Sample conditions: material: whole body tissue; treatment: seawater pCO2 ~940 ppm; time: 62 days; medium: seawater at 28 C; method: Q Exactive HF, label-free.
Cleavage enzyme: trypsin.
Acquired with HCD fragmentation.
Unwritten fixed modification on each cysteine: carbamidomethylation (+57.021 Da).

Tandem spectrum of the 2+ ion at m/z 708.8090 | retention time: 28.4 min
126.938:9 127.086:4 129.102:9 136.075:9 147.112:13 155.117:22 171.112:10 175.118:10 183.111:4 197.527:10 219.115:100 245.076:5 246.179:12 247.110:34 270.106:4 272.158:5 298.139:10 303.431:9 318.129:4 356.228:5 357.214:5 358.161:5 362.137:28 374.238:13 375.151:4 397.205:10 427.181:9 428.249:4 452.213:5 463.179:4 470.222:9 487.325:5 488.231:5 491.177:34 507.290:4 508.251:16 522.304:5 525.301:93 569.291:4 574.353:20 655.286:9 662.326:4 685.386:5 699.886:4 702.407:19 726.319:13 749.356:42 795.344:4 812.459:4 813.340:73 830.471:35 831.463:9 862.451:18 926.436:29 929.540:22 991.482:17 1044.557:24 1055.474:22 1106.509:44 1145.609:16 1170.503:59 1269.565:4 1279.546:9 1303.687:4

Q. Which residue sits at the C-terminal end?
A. R, arginine.

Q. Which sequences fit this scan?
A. M(+15.99)VDEISAM(+15.99)GFER (99%)

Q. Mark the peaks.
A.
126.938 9 none
127.086 4 none
129.102 9 none
136.075 9 none
147.112 13 none
155.117 22 none
171.112 10 none
175.118 10 y1
183.111 4 b2-CH4SO
197.527 10 none
219.115 100 a2
245.076 5 none
246.179 12 none
247.110 34 b2
270.106 4 none
272.158 5 none
298.139 10 b3-CH4SO
303.431 9 none
318.129 4 none
356.228 5 none
357.214 5 none
358.161 5 internal DEI
362.137 28 b3
374.238 13 none
375.151 4 none
397.205 10 none
427.181 9 b4-CH4SO
428.249 4 none
452.213 5 none
463.179 4 none
470.222 9 none
487.325 5 none
488.231 5 none
491.177 34 b4
507.290 4 none
508.251 16 y4
522.304 5 none
525.301 93 none
569.291 4 none
574.353 20 none
655.286 9 y5
662.326 4 y6-CH4SO
685.386 5 none
699.886 4 none
702.407 19 none
726.319 13 y6
749.356 42 y7-CH4SO
795.344 4 y7-H2O
812.459 4 none
813.340 73 none
830.471 35 none
831.463 9 none
862.451 18 none
926.436 29 y8
929.540 22 none
991.482 17 y9-CH4SO
1044.557 24 none
1055.474 22 y9
1106.509 44 y10-CH4SO
1145.609 16 none
1170.503 59 y10
1269.565 4 y11
1279.546 9 none
1303.687 4 none
Likely co-fragmented peptide: LGTTDVQQSIQVK/2 at m/z 708.89, with 147.112: y1; 171.112: b2; 246.179: y2; 272.158: b3; 374.238: y3; 487.325: y4; 488.231: b5; 574.353: y5; 702.407: y6; 830.471: y7; 929.540: y8; 1044.557: y9; 1145.609: y10; 1303.687: y12